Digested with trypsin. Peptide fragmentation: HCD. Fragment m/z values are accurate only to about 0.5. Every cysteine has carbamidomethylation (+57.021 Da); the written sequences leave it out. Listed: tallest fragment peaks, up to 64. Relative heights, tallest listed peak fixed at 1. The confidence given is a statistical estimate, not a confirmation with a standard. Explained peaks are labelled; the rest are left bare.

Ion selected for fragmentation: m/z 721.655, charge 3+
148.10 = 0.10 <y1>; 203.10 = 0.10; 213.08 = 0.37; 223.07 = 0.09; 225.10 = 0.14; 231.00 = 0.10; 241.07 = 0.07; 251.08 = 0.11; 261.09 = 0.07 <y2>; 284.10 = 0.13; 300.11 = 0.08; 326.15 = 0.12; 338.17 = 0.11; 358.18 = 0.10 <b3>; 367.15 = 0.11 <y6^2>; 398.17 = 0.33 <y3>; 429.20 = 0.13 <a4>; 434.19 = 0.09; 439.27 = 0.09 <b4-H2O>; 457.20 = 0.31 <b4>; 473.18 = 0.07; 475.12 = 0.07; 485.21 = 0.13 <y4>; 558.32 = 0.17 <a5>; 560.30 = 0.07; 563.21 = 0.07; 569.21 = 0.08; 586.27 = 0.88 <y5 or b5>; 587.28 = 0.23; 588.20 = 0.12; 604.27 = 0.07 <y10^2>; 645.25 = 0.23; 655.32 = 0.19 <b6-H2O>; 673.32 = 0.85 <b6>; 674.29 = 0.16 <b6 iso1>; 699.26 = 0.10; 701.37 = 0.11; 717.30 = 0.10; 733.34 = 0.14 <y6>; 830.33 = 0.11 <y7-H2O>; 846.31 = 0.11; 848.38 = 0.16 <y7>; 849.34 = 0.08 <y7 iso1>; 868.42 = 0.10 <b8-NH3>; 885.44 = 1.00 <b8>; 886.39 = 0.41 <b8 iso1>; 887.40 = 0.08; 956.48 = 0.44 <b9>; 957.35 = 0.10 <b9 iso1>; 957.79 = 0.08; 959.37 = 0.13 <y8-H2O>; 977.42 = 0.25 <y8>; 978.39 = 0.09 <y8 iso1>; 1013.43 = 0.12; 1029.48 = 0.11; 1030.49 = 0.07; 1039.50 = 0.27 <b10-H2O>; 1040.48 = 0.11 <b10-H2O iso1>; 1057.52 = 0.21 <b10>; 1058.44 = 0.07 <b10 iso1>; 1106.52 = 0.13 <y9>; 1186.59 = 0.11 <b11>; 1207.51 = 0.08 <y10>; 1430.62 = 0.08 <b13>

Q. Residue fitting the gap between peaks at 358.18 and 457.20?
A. The observed gap, 99.02, agrees with the residue mass of valine (V), 99.07.

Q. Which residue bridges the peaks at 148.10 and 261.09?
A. The separation is 112.99, consistent with leucine or isoleucine (L/I) at residue mass 113.08.

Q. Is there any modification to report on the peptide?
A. The answer is no.

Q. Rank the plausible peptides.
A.
1. RSNVESPDATEEDFTSHIE (prob. 0.99)

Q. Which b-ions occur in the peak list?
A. b3, b4, b6, b8, b9, b10, b11 and b13.

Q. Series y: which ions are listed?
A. y1, y2, y3, y4, y6, y7, y8, y9 and y10.

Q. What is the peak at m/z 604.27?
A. The ion observed at m/z 604.27 is y10^2. It represents the last 10 residues (TEEDFTSHIE), charge 2+.